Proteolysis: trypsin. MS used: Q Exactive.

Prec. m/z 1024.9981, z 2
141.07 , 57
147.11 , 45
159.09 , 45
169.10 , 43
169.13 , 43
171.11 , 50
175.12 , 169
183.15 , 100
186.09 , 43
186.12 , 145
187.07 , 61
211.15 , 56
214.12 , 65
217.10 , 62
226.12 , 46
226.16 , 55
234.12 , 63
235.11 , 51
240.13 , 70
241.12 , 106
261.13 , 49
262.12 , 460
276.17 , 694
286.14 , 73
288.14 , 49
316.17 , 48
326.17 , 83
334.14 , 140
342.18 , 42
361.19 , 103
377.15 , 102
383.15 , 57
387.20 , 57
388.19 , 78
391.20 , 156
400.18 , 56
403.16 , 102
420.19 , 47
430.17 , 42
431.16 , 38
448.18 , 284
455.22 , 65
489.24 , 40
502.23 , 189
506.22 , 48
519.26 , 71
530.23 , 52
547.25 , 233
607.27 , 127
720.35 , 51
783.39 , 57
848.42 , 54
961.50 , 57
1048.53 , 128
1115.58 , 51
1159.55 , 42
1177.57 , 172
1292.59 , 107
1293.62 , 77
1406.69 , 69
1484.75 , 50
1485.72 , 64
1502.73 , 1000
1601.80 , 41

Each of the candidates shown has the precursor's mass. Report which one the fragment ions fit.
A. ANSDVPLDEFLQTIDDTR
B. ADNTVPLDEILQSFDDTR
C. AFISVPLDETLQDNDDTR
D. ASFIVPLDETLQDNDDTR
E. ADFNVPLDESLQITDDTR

E, namely ADFNVPLDESLQITDDTR. b and y ions matched in the spectrum: 8 for A, 5 for B, 4 for C, 4 for D and 17 for E.

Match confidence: 0.99
Fragment annotation: 175.12 y1; 183.15 internal-PL-28; 186.12 internal-NV-28; 187.07 b2; 211.15 internal-PL; 214.12 internal-NV; 234.12 internal-FN-28; 262.12 internal-FN; 276.17 y2; 326.17 internal-PLD; 334.14 b3; 361.19 internal-FNV; 377.15 internal-DFN; 391.20 y3; 420.19 a4; 430.17 b4-18; 431.16 b4-17; 448.18 b4; 455.22 internal-PLDE; 506.22 y4; 519.26 a5; 530.23 b5-17; 547.25 b5; 607.27 y5; 720.35 y6; 848.42 y7; 961.50 y8; 1048.53 y9; 1159.55 y10-18; 1177.57 y10; 1292.59 y11; 1484.75 y13-18; 1485.72 y13-17; 1502.73 y13; 1601.80 y14